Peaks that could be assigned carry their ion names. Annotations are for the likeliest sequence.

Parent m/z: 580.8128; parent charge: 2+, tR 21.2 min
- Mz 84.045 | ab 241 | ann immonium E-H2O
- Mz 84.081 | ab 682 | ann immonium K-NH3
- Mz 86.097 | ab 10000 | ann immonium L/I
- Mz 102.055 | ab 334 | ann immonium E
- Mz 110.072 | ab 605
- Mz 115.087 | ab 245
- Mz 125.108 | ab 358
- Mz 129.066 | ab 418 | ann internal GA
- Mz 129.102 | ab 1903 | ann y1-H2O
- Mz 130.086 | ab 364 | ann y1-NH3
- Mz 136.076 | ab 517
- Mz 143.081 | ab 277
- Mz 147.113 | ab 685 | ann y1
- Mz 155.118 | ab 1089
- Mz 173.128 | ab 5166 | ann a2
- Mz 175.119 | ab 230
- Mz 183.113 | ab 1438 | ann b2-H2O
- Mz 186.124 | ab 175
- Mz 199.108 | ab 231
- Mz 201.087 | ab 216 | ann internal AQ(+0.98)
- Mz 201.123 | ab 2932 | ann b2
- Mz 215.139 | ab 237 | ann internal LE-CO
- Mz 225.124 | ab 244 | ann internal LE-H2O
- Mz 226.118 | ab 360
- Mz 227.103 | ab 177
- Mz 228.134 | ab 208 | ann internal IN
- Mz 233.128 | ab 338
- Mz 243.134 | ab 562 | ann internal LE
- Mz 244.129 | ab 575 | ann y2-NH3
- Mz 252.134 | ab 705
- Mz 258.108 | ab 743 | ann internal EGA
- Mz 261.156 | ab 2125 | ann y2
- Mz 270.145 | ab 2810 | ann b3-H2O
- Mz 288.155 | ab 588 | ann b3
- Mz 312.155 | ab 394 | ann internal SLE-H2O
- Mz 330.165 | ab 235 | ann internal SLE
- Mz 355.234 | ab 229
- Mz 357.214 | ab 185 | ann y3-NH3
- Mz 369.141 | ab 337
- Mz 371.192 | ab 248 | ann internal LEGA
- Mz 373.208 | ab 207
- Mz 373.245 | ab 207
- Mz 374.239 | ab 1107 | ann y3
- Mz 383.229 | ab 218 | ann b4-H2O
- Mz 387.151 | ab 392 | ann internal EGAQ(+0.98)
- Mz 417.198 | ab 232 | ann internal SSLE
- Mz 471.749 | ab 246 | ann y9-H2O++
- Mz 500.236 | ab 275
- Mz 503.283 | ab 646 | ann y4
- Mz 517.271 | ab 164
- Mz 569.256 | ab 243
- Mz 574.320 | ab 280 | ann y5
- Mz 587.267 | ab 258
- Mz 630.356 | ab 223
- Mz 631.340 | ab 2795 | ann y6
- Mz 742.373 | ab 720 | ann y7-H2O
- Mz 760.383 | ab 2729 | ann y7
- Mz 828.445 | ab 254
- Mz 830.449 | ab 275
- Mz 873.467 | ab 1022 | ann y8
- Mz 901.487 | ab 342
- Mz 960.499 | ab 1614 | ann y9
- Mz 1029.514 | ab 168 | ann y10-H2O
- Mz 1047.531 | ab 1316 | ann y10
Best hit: LSSLEGAQ(+0.98)INK
Posterior probability: 99%
Mods: deamidation on Q8 | Chemical formula: C49H85N13O19 | Monoisotopic mass: 1159.6085 Da | Precursor mass error: +2.2 ppm | Explained intensity: 85% | Cleavages seen: 10 of 10 | Taxon: Tepidanaerobacter acetatoxydans

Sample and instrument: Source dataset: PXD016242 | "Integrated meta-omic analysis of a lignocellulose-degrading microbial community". Conditions of this sample: organism: SEM1b microbial consortium (Ruminiclostridium thermocellum, Coprothermobacter proteolyticus, Methanothermobacter thermautotrophicus and others); material: cells from culture; medium: spruce cellulose medium; time: 23 h. Protease for the digest: trypsin. Instrument: Q Exactive (fragmentation by HCD).